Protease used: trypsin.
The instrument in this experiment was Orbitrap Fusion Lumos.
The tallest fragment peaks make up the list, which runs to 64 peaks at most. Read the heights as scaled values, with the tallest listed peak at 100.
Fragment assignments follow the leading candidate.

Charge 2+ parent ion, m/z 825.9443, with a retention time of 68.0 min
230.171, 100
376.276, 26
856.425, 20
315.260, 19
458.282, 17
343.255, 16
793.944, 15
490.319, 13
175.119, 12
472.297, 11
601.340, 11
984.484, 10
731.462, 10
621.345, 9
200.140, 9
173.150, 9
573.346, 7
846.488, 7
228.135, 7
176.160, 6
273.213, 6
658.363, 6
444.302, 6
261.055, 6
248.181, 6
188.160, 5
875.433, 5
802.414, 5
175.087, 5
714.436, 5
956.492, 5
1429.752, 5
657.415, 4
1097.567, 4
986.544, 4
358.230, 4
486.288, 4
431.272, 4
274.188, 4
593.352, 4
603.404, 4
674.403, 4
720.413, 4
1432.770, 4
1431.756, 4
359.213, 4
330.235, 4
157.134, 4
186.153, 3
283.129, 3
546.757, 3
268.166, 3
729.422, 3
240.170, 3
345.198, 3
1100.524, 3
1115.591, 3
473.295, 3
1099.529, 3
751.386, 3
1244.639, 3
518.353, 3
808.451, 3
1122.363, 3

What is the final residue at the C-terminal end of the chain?
Lysine, written K.

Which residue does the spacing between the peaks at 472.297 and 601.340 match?
The residue matching the gap of 129.043 is glutamate (E), residue mass 129.043.

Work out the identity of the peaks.
whole tag at 230.171, a1 at 315.260, b1 at 343.255, y1 at 376.276, a2 at 444.302, b2 at 472.297, y2-NH3 at 473.295, y2 at 490.319, a3 at 573.346, b3 at 601.340, y3 at 603.404, b4 at 658.363, y4-NH3 at 714.436, y4 at 731.462, parent-CH4SO²⁺ at 793.944, y5 at 846.488, b6-CH4SO at 856.425, b7-CH4SO at 984.484, y7-CH4SO at 986.544, b8-CH4SO at 1097.567, y8-CH4SO at 1115.591, y9-CH4SO at 1244.639

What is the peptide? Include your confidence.
[TMT6plex]-IEEGM[Oxidation]DQINK[TMT6plex]
Certainty: near certain, 99%

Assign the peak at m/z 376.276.
The peak at m/z 376.276 is the ion y1, which here means the last residue (K), charge 1+.